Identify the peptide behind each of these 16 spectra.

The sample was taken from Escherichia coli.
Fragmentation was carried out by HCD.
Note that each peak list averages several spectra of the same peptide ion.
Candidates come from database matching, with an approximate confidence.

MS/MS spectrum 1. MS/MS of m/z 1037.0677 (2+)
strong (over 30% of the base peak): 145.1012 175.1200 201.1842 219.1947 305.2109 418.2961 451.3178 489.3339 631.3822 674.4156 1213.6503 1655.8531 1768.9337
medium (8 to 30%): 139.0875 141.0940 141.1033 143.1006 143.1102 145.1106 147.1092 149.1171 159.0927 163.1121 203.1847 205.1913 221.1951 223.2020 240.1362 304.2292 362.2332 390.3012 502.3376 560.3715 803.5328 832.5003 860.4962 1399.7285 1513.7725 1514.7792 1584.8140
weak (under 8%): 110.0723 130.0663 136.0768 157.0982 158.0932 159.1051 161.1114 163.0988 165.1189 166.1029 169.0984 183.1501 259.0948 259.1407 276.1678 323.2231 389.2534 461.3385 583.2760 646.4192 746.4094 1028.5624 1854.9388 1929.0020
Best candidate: [iTRAQ8plex]-LAANWPLEQDELLTR, probability 99%
Elemental formula: C86[13C]7H149N24[15N]O28; Explained intensity: 52%; Order taken from the database: P6-Q9
Peaks accounted for: 175.1200 (y1), 276.1678 (y2), 389.2534 (y3), 502.3376 (y4), 631.3822 (y5), 746.4094 (y6), 1213.6503 (y10), 1399.7285 (y11), 1513.7725 (y12), 1584.8140 (y13), 1655.8531 (y14), 418.2961 (b1), 489.3339 (b2), 560.3715 (b3), 674.4156 (b4), 860.4962 (b5), 158.0932 (y1-NH3), 259.1407 (y2-NH3), 390.3012 (a1), 461.3385 (a2), 646.4192 (a4), 832.5003 (a5), 1028.5624 (precursor-NH3²⁺), 583.2760 (internal PLEQD), 159.0927 (W immonium), 305.2109 (intact tag), 1514.7792 (y12+i)

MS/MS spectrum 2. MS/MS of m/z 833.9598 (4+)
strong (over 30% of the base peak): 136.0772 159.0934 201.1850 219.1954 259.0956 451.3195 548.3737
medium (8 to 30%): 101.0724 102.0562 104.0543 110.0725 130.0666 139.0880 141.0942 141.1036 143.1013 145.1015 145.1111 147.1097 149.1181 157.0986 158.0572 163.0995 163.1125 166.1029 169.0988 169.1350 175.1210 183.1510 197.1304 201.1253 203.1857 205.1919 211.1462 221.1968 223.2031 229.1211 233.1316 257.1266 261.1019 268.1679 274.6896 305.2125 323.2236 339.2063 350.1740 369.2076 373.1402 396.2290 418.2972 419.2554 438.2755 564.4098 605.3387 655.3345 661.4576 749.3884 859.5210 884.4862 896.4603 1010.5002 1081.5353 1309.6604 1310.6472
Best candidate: [iTRAQ8plex]-NWSGFGGALDMLEENPLPAVAVVIPK[iTRAQ8plex], probability 90%
Elemental formula: C139[13C]14H242N36[15N]2O42S; Explained intensity: 36%; Order taken from the database: S3-G4, L9-D10, M11-V23
Peaks accounted for: 451.3195 (y1), 548.3737 (y2), 274.6896 (y2²⁺), 661.4576 (y3), 419.2554 (b1), 605.3387 (b2), 749.3884 (b4), 896.4603 (b5), 1010.5002 (b7), 1081.5353 (b8), 1309.6604 (b10), 268.1679 (internal PAV), 339.2063 (internal PAVA), 373.1402 (internal EEN), 438.2755 (internal PAVAV), 102.0562 (E immonium), 104.0543 (M immonium), 159.0934 (W immonium), 305.2125 (intact tag), 1310.6472 (b10+i)

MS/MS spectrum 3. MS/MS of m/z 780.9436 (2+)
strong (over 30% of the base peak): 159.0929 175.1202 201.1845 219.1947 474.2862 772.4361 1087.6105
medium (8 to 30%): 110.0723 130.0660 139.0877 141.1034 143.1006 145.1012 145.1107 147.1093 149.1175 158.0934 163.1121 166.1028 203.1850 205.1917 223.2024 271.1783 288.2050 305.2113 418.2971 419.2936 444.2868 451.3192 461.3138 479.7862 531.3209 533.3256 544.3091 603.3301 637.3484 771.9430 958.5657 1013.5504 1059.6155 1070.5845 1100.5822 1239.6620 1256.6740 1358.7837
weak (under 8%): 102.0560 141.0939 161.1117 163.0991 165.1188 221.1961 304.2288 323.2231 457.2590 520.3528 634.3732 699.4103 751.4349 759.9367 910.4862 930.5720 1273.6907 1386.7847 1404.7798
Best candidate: [iTRAQ8plex]-RSPAIEEWLR, probability 99%
Elemental formula: C63[13C]7H113N20[15N]O19; Explained intensity: 59%; Order taken from the database: P3-E6
Peaks accounted for: 175.1202 (y1), 288.2050 (y2), 474.2862 (y3), 603.3301 (y4), 1013.5504 (y8), 1100.5822 (y9), 461.3138 (b1), 958.5657 (b6), 479.7862 (b6²⁺), 1087.6105 (b7), 544.3091 (b7²⁺), 1273.6907 (b8), 637.3484 (b8²⁺), 1386.7847 (b9), 158.0934 (y1-NH3), 271.1783 (y2-NH3), 457.2590 (y3-NH3), 531.3209 (b2-NH3), 699.4103 (b4-NH3), 1070.5845 (b7-NH3), 1256.6740 (b8-NH3), 520.3528 (a2), 930.5720 (a6), 1059.6155 (a7), 1358.7837 (a9), 771.9430 (precursor-H2O²⁺), 772.4361 (precursor-NH3²⁺), 102.0560 (E immonium), 159.0929 (W immonium), 305.2113 (intact tag)

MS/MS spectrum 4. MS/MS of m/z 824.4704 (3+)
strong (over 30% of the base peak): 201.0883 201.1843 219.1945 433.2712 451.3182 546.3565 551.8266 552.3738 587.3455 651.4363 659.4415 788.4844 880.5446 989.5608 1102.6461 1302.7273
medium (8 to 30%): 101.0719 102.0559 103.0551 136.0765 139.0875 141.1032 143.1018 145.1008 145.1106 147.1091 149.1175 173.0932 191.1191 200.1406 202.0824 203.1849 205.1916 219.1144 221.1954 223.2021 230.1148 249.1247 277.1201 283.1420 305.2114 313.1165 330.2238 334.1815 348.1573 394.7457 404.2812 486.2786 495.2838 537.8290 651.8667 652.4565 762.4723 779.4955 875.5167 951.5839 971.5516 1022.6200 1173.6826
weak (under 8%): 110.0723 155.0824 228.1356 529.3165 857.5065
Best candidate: [iTRAQ8plex]-QLIESNIAEFAATQVTK[iTRAQ8plex], probability 99%
Elemental formula: C96[13C]14H183N27[15N]2O34; Explained intensity: 58%; Order taken from the database: V15-T16
Peaks accounted for: 451.3182 (y1), 651.4363 (y3), 779.4955 (y4), 880.5446 (y5), 951.5839 (y6), 1022.6200 (y7), 433.2712 (b1), 546.3565 (b2), 659.4415 (b3), 788.4844 (b4), 875.5167 (b5), 989.5608 (b6), 1102.6461 (b7), 1173.6826 (b8), 1302.7273 (b9), 762.4723 (y4-NH3), 857.5065 (b5-H2O), 971.5516 (b6-H2O), 145.1008 (internal AT-CO), 155.0824 (internal AT-H2O), 173.0932 (internal AT), 191.1191 (internal FA-CO), 200.1406 (internal NI-CO), 201.0883 (internal AE), 202.0824 (internal SN), 219.1144 (internal FA), 228.1356 (internal NI), 230.1148 (internal TQ), 249.1247 (internal EF-CO), 277.1201 (internal EF), 348.1573 (internal AEF), 101.0719 (Q immonium), 102.0559 (E immonium), 305.2114 (intact tag)

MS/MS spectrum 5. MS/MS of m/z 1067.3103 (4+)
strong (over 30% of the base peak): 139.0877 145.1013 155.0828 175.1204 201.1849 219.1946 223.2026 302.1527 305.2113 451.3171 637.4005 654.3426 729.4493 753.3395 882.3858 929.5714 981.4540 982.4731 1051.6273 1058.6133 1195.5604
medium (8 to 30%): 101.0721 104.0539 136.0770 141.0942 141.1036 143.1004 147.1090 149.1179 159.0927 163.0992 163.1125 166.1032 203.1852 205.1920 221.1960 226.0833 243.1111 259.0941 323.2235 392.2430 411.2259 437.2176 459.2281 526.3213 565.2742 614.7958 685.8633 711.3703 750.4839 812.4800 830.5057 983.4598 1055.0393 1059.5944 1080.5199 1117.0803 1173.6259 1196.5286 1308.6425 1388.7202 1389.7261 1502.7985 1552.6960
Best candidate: [iTRAQ8plex]-SFN[Deamidated]GPFGDTMAEQLK[iTRAQ8plex]PLAESIN[Deamidated]QEPGFLWK[iTRAQ8plex], probability 90%
Elemental formula: C174[13C]21H297N44[15N]3O57S; Explained intensity: 33%; Order taken from the database: F2-N3, P5-K15, P16-E24, P25-F27
Peaks accounted for: 451.3171 (y1), 637.4005 (y2), 750.4839 (y3), 1051.6273 (y6), 526.3213 (y6²⁺), 392.2430 (b1), 654.3426 (b3), 711.3703 (b4), 1117.0803 (b15²⁺), 302.1527 (internal GPF), 411.2259 (internal PLAE), 101.0721 (Q immonium), 104.0539 (M immonium), 159.0927 (W immonium), 305.2113 (intact tag)

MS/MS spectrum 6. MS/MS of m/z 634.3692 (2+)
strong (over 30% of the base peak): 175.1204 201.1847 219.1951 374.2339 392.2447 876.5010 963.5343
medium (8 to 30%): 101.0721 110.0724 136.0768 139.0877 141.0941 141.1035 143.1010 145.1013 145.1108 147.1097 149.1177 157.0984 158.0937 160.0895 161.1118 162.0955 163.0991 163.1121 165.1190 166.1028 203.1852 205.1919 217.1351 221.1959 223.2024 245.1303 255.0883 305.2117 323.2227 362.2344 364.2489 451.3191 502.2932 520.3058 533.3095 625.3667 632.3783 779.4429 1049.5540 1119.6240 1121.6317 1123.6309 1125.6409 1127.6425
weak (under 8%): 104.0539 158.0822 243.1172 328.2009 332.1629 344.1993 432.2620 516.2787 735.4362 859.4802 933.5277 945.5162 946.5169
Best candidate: [iTRAQ8plex]-SPFVTSGIR, probability 99%
Elemental formula: C50[13C]7H94N15[15N]O16; Explained intensity: 29%; Order taken from the database: S6-I8
Peaks accounted for: 175.1204 (y1), 432.2620 (y4), 533.3095 (y5), 632.3783 (y6), 779.4429 (y7), 876.5010 (y8), 392.2447 (b1), 735.4362 (b4), 158.0937 (y1-NH3), 328.2009 (y3-NH3), 516.2787 (y5-NH3), 859.4802 (y8-NH3), 364.2489 (a1), 625.3667 (precursor-H2O²⁺), 344.1993 (internal PFV), 305.2117 (intact tag)

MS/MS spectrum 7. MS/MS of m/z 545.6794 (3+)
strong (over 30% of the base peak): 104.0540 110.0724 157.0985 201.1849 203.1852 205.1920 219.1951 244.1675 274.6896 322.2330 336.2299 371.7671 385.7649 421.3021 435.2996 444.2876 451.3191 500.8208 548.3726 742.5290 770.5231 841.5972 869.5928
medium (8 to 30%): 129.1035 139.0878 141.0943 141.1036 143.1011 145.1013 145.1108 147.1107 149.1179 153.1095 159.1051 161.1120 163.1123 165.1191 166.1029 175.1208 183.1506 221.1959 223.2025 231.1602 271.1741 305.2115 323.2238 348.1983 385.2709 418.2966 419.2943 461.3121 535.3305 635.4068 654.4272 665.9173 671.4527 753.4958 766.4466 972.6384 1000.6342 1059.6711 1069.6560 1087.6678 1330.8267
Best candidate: [iTRAQ8plex]-RPLVVMSPK[iTRAQ8plex], probability 99%
Elemental formula: C60[13C]14H131N19[15N]2O17S; Explained intensity: 49%; Order taken from the database: P2-L3
Peaks accounted for: 451.3191 (y1), 548.3726 (y2), 274.6896 (y2²⁺), 635.4068 (y3), 766.4466 (y4), 461.3121 (b1), 231.1602 (b1²⁺), 671.4527 (b3), 336.2299 (b3²⁺), 770.5231 (b4), 385.7649 (b4²⁺), 869.5928 (b5), 435.2996 (b5²⁺), 1000.6342 (b6), 500.8208 (b6²⁺), 1087.6678 (b7), 1059.6711 (y7-H2O), 271.1741 (b2-NH3²⁺), 654.4272 (b3-NH3), 753.4958 (b4-NH3), 1069.6560 (b7-H2O), 535.3305 (b7-H2O²⁺), 742.5290 (a4), 841.5972 (a5), 972.6384 (a6), 104.0540 (M immonium), 305.2115 (intact tag)

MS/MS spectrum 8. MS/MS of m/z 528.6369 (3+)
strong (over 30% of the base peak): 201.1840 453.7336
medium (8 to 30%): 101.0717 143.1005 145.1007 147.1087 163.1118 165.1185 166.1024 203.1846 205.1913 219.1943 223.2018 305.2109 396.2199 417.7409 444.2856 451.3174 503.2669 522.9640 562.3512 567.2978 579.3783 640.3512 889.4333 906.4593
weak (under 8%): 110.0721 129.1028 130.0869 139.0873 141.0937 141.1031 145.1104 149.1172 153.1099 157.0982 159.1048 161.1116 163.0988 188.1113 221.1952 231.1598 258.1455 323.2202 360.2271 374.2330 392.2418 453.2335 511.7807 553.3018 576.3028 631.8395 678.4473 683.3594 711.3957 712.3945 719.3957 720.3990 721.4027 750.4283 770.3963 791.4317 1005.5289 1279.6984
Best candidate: [iTRAQ8plex]-RSQDDVQK[iTRAQ8plex], probability 99%
Elemental formula: C52[13C]14H114N20[15N]2O22; Explained intensity: 42%; Order taken from the database: S2-D4
Peaks accounted for: 451.3174 (y1), 579.3783 (y2), 678.4473 (y3), 231.1598 (b1²⁺), 791.4317 (b4), 396.2199 (b4²⁺), 906.4593 (b5), 453.7336 (b5²⁺), 1005.5289 (b6), 503.2669 (b6²⁺), 567.2978 (b7²⁺), 562.3512 (y2-NH3), 889.4333 (b5-NH3), 522.9640 (precursor-NH3³⁺), 101.0717 (Q immonium), 305.2109 (intact tag)

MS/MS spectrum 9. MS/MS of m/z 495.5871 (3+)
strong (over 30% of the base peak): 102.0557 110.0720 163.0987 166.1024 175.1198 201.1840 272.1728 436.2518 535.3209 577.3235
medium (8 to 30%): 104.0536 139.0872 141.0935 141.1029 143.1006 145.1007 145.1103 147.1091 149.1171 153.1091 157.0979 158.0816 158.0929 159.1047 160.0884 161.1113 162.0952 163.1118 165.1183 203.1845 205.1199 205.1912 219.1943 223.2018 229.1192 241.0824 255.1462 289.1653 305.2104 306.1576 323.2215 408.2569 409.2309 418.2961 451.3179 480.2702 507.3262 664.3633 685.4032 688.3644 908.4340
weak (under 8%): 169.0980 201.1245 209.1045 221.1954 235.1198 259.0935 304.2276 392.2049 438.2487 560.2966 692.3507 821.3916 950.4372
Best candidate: [iTRAQ8plex]-MVEEDPAHPR, probability 99%
Elemental formula: C56[13C]7H101N18[15N]O20S; Explained intensity: 61%; Order taken from the database: none
Peaks accounted for: 175.1198 (y1), 272.1728 (y2), 409.2309 (y3), 205.1199 (y3²⁺), 480.2702 (y4), 577.3235 (y5), 289.1653 (y5²⁺), 692.3507 (y6), 821.3916 (y7), 950.4372 (y8), 436.2518 (b1), 535.3209 (b2), 664.3633 (b3), 908.4340 (b5), 158.0929 (y1-NH3), 255.1462 (y2-NH3), 392.2049 (y3-NH3), 560.2966 (y5-NH3), 408.2569 (a1), 507.3262 (a2), 141.1029 (internal PA-CO), 169.0980 (internal PA), 201.1245 (internal VE-CO), 209.1045 (internal AH), 229.1192 (internal VE), 235.1198 (internal HP), 241.0824 (internal EE-H2O), 259.0935 (internal EE), 306.1576 (internal PAH), 102.0557 (E immonium), 104.0536 (M immonium), 110.0720 (H immonium), 305.2104 (intact tag)

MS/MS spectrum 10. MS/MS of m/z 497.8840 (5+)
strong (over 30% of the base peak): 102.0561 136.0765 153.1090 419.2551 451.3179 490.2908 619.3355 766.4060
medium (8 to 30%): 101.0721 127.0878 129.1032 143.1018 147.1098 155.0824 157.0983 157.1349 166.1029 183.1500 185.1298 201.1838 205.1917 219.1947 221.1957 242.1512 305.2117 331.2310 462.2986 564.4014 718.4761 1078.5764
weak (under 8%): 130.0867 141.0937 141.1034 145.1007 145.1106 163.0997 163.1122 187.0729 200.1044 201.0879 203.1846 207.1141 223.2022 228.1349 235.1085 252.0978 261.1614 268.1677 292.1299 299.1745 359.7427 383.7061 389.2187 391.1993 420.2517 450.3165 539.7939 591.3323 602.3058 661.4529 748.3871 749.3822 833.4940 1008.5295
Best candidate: [iTRAQ8plex]-NAEFLQAYGVAIADGPLK[iTRAQ8plex], probability 99%
Elemental formula: C100[13C]14H181N27[15N]2O32; Explained intensity: 74%; Order taken from the database: L5-A7, Y8-A13
Peaks accounted for: 451.3179 (y1), 564.4014 (y2), 661.4529 (y3), 331.2310 (y3²⁺), 718.4761 (y4), 359.7427 (y4²⁺), 833.4940 (y5), 419.2551 (b1), 490.2908 (b2), 619.3355 (b3), 766.4060 (b4), 1078.5764 (b7), 602.3058 (b3-NH3), 748.3871 (b4-H2O), 749.3822 (b4-NH3), 462.2986 (a2), 591.3323 (a3), 127.0878 (internal GP-CO), 129.1032 (internal GV-CO), 155.0824 (internal GP), 157.0983 (internal GV), 157.1349 (internal AI-CO), 185.1298 (internal AI), 187.0729 (internal AD), 200.1044 (internal QA), 201.0879 (internal AE), 207.1141 (internal AY-CO), 228.1349 (internal GVA), 235.1085 (internal AY), 242.1512 (internal LQ), 261.1614 (internal FL), 268.1677 (internal GPL), 292.1299 (internal AYG), 389.2187 (internal FLQ), 391.1993 (internal AYGV), 101.0721 (Q immonium), 102.0561 (E immonium), 136.0765 (Y immonium), 305.2117 (intact tag), 420.2517 (b1+i)

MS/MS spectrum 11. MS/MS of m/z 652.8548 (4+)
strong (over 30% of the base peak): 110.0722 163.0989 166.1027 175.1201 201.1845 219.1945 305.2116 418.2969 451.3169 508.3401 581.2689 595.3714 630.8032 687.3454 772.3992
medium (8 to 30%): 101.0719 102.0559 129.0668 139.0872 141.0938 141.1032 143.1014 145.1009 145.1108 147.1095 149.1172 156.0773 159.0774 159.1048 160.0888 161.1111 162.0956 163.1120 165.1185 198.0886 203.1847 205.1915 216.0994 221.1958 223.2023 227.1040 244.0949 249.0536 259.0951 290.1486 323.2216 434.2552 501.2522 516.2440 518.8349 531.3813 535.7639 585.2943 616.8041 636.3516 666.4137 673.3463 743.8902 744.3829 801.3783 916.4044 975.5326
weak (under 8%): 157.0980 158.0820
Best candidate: [iTRAQ8plex]-TDQSHQC[Carbamidomethyl]VIIGIAGASASGK[iTRAQ8plex], probability 99%
Elemental formula: C96[13C]14H186N32[15N]2O36S; Explained intensity: 39%; Order taken from the database: T1-Q6, I12-S16
Peaks accounted for: 451.3169 (y1), 508.3401 (y2), 595.3714 (y3), 666.4137 (y4), 501.2522 (b6²⁺), 581.2689 (b7²⁺), 630.8032 (b8²⁺), 687.3454 (b9²⁺), 743.8902 (b10²⁺), 772.3992 (b11²⁺), 198.0886 (internal GAS-H2O), 216.0994 (internal GAS), 101.0719 (Q immonium), 110.0722 (H immonium), 305.2116 (intact tag), 744.3829 (b10²⁺+i)

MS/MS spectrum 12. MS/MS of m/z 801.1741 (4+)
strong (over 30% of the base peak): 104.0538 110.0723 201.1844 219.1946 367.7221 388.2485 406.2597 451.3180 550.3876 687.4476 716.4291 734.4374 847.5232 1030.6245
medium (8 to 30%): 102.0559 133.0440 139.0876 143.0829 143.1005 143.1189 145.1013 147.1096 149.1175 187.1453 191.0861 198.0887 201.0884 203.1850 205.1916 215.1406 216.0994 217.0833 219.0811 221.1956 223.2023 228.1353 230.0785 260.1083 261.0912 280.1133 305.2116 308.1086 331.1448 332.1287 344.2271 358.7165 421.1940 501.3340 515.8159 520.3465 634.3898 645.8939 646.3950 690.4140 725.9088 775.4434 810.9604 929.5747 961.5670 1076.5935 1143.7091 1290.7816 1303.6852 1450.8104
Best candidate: [iTRAQ8plex]-TINTLNDTGSMEAVC[Carbamidomethyl]FLTELHVK[iTRAQ8plex], probability 99%
Elemental formula: C125[13C]14H229N35[15N]2O44S2; Explained intensity: 75%; Order taken from the database: I2-T4, T8-E12, E19-L20
Peaks accounted for: 451.3180 (y1), 550.3876 (y2), 687.4476 (y3), 344.2271 (y3²⁺), 929.5747 (y5), 1030.6245 (y6), 515.8159 (y6²⁺), 1143.7091 (y7), 1290.7816 (y8), 645.8939 (y8²⁺), 1450.8104 (y9), 725.9088 (y9²⁺), 775.4434 (y10²⁺), 810.9604 (y11²⁺), 406.2597 (b1), 734.4374 (b4), 847.5232 (b5), 961.5670 (b6), 1076.5935 (b7), 501.3340 (b2-H2O), 716.4291 (b4-H2O), 1303.6852 (b10-H2O), 187.1453 (internal TL-CO), 191.0861 (internal SM-CO), 198.0887 (internal NT-H2O), 201.0884 (internal EA), 215.1406 (internal TL), 216.0994 (internal NT), 217.0833 (internal DT), 219.0811 (internal SM), 228.1353 (internal IN), 230.0785 (internal ND), 260.1083 (internal VC[Carbamidomethyl]), 261.0912 (internal ME), 280.1133 (internal C[Carbamidomethyl]F-CO), 308.1086 (internal C[Carbamidomethyl]F), 331.1448 (internal AVC[Carbamidomethyl]), 332.1287 (internal MEA), 421.1940 (internal C[Carbamidomethyl]FL), 102.0559 (E immonium), 104.0538 (M immonium), 110.0723 (H immonium), 133.0440 (C(cam) immonium), 305.2116 (intact tag), 646.3950 (y8²⁺+i)

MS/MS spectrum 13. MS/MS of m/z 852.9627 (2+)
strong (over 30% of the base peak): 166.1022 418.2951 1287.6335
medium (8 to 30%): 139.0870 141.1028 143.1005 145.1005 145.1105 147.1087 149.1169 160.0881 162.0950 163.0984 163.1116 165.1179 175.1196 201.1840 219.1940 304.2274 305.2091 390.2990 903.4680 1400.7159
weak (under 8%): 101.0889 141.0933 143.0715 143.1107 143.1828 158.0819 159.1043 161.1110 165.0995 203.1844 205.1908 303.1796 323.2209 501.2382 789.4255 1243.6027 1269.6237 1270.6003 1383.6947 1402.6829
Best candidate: [iTRAQ8plex]-LPATDNASLNTQR, probability 90%
Elemental formula: C64[13C]7H121N22[15N]O25; Explained intensity: 45%; Order taken from the database: P2-D5, A7-T11
Peaks accounted for: 175.1196 (y1), 303.1796 (y2), 789.4255 (y7), 903.4680 (y8), 1287.6335 (y12), 418.2951 (b1), 501.2382 (y4-NH3), 1269.6237 (y12-H2O), 1270.6003 (y12-NH3), 390.2990 (a1), 305.2091 (intact tag)

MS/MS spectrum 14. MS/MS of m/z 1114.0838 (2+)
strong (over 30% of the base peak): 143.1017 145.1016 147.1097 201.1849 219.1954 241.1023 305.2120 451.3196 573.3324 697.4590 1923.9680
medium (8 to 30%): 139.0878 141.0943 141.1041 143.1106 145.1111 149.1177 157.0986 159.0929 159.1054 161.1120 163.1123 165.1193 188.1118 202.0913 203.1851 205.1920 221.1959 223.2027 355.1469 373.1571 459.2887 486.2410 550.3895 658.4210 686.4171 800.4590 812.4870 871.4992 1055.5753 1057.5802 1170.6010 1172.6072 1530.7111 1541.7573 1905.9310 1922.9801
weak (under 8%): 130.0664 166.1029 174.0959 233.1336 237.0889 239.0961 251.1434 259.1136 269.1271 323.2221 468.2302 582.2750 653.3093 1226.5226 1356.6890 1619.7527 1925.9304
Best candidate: [iTRAQ8plex]-PGNINAWDNEDFVK[iTRAQ8plex], probability 99%
Elemental formula: C86[13C]14H151N25[15N]2O30; Explained intensity: 38%; Order taken from the database: P1-G2, N9-E10
Peaks accounted for: 451.3196 (y1), 550.3895 (y2), 697.4590 (y3), 812.4870 (y4), 1055.5753 (y6), 1170.6010 (y7), 1356.6890 (y8), 1541.7573 (y10), 459.2887 (b2), 573.3324 (b3), 686.4171 (b4), 800.4590 (b5), 871.4992 (b6), 1057.5802 (b7), 1172.6072 (b8), 1530.7111 (b11), 658.4210 (a4), 373.1571 (internal AWD), 159.0929 (W immonium), 305.2120 (intact tag)

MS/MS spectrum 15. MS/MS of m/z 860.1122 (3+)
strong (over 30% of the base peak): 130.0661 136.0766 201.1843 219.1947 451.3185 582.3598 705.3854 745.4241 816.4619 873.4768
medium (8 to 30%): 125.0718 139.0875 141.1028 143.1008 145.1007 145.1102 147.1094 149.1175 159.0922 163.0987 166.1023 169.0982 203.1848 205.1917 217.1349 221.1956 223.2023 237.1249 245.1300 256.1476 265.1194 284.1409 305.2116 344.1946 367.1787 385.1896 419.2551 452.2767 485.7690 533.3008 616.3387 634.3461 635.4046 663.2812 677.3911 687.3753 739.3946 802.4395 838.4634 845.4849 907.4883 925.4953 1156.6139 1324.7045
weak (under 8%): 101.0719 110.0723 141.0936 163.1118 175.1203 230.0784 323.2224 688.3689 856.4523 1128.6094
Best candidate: [iTRAQ8plex]-NNTAPAPWTYDNIAYMK[iTRAQ8plex], probability 99%
Elemental formula: C103[13C]14H176N28[15N]2O33S; Explained intensity: 61%; Order taken from the database: P7-W8, T9-I13
Peaks accounted for: 451.3185 (y1), 582.3598 (y2), 745.4241 (y3), 816.4619 (y4), 419.2551 (b1), 533.3008 (b2), 634.3461 (b3), 705.3854 (b4), 802.4395 (b5), 873.4768 (b6), 1156.6139 (b8), 616.3387 (b3-H2O), 687.3753 (b4-H2O), 856.4523 (b6-NH3), 677.3911 (a4), 845.4849 (a6), 1128.6094 (a8), 141.1028 (internal AP-CO), 169.0982 (internal AP), 230.0784 (internal DN), 237.1249 (internal TY-CO), 256.1476 (internal PW-CO), 265.1194 (internal TY), 284.1409 (internal PW), 367.1787 (internal PWT-H2O), 385.1896 (internal PWT), 663.2812 (internal PWTYD), 136.0766 (Y immonium), 159.0922 (W immonium), 305.2116 (intact tag), 688.3689 (b4-H2O+i)

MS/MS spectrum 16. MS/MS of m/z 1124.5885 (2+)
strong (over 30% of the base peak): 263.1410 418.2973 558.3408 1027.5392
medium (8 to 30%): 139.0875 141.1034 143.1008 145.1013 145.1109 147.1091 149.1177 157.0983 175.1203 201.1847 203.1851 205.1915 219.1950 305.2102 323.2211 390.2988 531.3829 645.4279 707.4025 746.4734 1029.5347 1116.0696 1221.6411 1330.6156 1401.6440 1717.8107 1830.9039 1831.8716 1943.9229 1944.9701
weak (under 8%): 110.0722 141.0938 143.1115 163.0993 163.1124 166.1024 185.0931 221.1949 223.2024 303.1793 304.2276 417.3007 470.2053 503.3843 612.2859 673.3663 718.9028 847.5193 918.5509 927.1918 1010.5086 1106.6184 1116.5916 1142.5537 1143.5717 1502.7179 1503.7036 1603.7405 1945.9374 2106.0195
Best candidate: [iTRAQ8plex]-LLNTTAGMDPAWDAAIQR, probability 99%
Elemental formula: C91[13C]7H158N27[15N]O30S; Explained intensity: 60%; Order taken from the database: G7-M8, P10-W12, A14-I16
Peaks accounted for: 175.1203 (y1), 303.1793 (y2), 558.3408 (y5), 673.3663 (y6), 1027.5392 (y9), 1142.5537 (y10), 1330.6156 (y12), 1401.6440 (y13), 1502.7179 (y14), 1603.7405 (y15), 1717.8107 (y16), 1830.9039 (y17), 418.2973 (b1), 531.3829 (b2), 645.4279 (b3), 746.4734 (b4), 847.5193 (b5), 918.5509 (b6), 1106.6184 (b8), 1221.6411 (b9), 1010.5086 (y9-NH3), 390.2988 (a1), 503.3843 (a2), 1116.0696 (precursor-NH3²⁺), 470.2053 (internal DPAW), 612.2859 (internal PAWDAA), 305.2102 (intact tag), 1143.5717 (y10+i), 1503.7036 (y14+i)